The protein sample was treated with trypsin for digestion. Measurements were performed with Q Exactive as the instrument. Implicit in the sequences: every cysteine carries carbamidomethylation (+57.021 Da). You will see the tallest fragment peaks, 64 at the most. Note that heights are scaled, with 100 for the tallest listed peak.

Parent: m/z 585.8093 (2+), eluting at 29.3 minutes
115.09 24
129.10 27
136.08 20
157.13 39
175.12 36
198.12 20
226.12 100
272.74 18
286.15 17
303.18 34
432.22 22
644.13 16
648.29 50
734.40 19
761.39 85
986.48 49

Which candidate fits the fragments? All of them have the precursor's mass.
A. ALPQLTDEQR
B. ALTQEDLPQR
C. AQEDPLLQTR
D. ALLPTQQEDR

ALPQLTDEQR (A).

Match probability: 0.99
Annotation: {"175.12": "y1", "303.18": "y2", "432.22": "y3", "648.29": "y5", "761.39": "y6", "986.48": "y8", "286.15": "y2-NH3", "157.13": "a2", "198.12": "int PQ-CO", "226.12": "int PQ"}